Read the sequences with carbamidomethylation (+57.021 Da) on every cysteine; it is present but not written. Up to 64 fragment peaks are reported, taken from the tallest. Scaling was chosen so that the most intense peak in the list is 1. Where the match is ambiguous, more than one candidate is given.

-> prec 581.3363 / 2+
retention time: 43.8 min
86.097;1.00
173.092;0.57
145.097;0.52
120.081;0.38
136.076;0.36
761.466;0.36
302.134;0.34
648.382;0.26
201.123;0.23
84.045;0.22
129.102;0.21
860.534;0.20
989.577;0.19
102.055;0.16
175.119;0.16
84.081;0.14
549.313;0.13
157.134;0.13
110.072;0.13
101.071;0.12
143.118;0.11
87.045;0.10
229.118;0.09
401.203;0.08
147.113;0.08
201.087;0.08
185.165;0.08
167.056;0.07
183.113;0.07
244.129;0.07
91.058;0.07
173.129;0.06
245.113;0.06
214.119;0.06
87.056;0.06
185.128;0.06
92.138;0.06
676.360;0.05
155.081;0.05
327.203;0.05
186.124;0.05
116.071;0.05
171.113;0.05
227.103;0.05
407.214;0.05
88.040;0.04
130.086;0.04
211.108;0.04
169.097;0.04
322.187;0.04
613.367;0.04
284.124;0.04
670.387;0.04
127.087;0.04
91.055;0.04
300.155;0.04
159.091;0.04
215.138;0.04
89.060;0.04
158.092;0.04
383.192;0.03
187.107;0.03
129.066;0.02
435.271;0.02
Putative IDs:
#1 TAEVIVNLFR (0.99)
PTMs: none
Elemental formula: C53H88N14O15
Share of listed intensity explained: 67%
Bond coverage: 8 of 9
Stretches of unproven order: T1-A2
Peak annotations: y1 at 175.119, y2 at 322.187, y3 at 435.271, y4 at 549.313, y5 at 648.382, y6 at 761.466, y7 at 860.534, y8 at 989.577, b2 at 173.092, b3 at 302.134, b4 at 401.203, y1-17 at 158.092, b2-18 at 155.081, b3-18 at 284.124, b4-18 at 383.192, a2 at 145.097, internal VN-28 at 186.124, internal AE at 201.087, internal EV-28 at 201.123, internal EV-18 at 211.108, internal VN at 214.119, internal EV at 229.118, internal AEV at 300.155, internal IVN at 327.203, immonium E-18 at 84.045, immonium L/I at 86.097, immonium N at 87.056, immonium E at 102.055, immonium F at 120.081

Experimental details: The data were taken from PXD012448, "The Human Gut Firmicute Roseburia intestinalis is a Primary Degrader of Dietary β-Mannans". The sample under study is from Roseburia intestinalis L1-82. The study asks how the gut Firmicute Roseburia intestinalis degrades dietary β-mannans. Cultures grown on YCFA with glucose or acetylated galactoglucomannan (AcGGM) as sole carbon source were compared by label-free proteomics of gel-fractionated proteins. The sample: strain: L1-82; genome: PRJNA30005; medium: YCFA with 0.5% acetylated galactoglucomannan; time: mid-exponential phase. The protein sample was treated with trypsin for digestion. The instrument in this experiment was Q Exactive; ions were fragmented by HCD.